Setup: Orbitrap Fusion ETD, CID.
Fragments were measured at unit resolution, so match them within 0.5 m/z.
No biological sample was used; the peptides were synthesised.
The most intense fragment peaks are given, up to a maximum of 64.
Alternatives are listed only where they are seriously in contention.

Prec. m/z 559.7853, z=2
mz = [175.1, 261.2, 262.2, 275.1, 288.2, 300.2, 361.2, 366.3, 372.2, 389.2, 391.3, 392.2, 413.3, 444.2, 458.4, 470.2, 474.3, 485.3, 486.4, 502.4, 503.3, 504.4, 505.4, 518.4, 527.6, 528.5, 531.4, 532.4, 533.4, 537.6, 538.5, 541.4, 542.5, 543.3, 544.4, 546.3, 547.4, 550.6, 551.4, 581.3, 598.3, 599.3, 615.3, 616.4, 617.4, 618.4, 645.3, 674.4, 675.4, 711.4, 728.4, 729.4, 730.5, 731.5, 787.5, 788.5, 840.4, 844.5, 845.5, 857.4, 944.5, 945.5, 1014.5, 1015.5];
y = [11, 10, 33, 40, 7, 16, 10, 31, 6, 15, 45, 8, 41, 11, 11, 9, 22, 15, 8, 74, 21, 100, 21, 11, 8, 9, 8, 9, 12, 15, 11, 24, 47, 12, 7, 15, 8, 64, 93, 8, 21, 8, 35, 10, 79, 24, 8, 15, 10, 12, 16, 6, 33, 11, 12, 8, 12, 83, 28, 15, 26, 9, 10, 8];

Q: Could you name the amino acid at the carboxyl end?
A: That is arginine (R).

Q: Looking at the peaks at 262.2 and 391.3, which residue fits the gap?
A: Difference 129.1, in line with glutamate (E) (residue mass 129.0).

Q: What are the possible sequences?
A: NC(cam)NLILESR
Confidence in the match: 99%

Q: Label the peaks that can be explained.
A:
175.1,y(1)
262.2,y(2)
275.1,b(2)
361.2,a(3)
372.2,b(3)-17
389.2,b(3)
391.3,y(3)
392.2,y(3) iso1
485.3,b(4)-17
504.4,y(4)
505.4,y(4) iso1
550.6,p-18^2
598.3,b(5)-17
599.3,b(5)-17 iso1
615.3,b(5)
616.4,b(5) iso1
617.4,y(5)
618.4,y(5) iso1
711.4,b(6)-17
728.4,b(6)
729.4,b(6) iso1
730.5,y(6)
731.5,y(6) iso1
840.4,b(7)-17
844.5,y(7)
845.5,y(7) iso1
857.4,b(7)
944.5,b(8)
945.5,b(8) iso1

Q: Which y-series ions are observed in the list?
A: y1, y2, y3, y4, y5, y6 and y7.

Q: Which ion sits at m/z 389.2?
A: At m/z 389.2: b(3), corresponding to the first 3 residues (NCN), charge 1+.

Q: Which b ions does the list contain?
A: b2, b3, b5, b6, b7 and b8.